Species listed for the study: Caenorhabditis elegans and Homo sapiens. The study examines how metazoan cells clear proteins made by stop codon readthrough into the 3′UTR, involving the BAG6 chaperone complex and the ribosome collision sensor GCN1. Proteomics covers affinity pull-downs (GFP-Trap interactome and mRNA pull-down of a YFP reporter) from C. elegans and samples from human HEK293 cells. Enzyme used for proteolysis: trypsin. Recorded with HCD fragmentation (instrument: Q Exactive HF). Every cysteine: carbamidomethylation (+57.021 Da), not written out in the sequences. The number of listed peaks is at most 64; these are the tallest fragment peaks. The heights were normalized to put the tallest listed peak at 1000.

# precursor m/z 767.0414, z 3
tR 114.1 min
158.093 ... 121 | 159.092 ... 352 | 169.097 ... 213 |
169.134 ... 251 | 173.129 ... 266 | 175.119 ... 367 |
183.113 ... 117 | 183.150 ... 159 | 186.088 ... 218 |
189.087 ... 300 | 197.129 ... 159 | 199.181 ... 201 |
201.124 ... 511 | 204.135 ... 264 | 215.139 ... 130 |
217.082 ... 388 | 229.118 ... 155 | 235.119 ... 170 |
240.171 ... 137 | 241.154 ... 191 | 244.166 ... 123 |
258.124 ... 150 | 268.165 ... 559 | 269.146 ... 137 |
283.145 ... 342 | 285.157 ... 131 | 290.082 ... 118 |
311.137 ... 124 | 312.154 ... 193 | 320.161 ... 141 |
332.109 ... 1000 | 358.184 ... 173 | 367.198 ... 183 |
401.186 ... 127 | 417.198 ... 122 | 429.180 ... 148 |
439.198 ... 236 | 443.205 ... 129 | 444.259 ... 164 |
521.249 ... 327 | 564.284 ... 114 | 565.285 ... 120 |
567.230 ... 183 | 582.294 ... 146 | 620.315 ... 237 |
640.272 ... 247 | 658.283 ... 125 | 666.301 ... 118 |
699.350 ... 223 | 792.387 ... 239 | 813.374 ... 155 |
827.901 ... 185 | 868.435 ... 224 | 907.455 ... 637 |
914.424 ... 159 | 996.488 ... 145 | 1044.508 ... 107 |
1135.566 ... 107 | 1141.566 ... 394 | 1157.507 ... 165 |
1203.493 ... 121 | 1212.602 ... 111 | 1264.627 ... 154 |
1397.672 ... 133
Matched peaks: Imm-W (159.092); a(2) (189.087); y(2) (204.135); b(2) (217.082); b(3) (332.109); y(3) (367.198); internal-AWGQ (443.205); y(5)-H2O (564.284); y(5) (582.294); y(13)++ (699.350); y(14)++ (792.387); y(15)++ (827.901); y(16)-H2O++ (868.435); y(8) (907.455); y(9) (1044.508); y(10) (1141.566); y(11) (1212.602); y(13) (1397.672)
Sequences that fit:
1. SEDITVAWGQAPHPLDSQYGK (confidence 0.99)
Modifications: none; Formula: C102H151N27O34; Measured neutral mass: 2298.102 Da; Termini: one end was not made by the enzyme; Order taken from the database: S1-E2, I4-V6, G9-Q10, P14-D16, S17-Q18, G20-K21